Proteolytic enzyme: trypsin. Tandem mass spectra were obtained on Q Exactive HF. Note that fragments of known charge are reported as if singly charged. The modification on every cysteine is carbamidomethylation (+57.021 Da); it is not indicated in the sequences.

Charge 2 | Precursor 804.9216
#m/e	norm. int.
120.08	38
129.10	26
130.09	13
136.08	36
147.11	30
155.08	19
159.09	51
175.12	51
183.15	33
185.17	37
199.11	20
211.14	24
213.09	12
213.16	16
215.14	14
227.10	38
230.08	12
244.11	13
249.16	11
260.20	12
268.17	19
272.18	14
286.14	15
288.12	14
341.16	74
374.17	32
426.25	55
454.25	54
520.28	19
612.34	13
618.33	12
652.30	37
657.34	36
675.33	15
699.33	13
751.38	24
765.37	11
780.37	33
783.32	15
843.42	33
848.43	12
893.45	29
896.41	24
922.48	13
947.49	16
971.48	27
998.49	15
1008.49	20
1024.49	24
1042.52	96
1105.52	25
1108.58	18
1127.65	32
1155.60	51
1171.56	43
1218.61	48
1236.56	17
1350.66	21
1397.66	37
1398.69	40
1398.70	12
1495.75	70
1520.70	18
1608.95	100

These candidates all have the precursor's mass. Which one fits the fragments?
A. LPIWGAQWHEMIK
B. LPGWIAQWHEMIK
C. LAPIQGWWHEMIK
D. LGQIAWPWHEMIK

It's B: LPGWIAQWHEMIK. Matches among the b and y ions: 12 for A, 15 for B, 8 for C and 8 for D.

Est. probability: 0.99
Fragment annotation: y1-H2O = 129.10 | y1-NH3 = 130.09 | y1 = 147.11 | imm(W) = 159.09 | a2 = 183.15 | b2 = 211.14 | y2 = 260.20 | b3 = 268.17 | PGW internal = 341.16 | EMI internal = 374.17 | a4 = 426.25 | b4 = 454.25 | y4 = 520.28 | y5 = 657.34 | b11^2 = 675.33 | y6 = 843.42 | y7 = 971.48 | y8 = 1042.52 | y9 = 1155.60 | b10 = 1218.61 | y11 = 1398.70 | y12 = 1495.75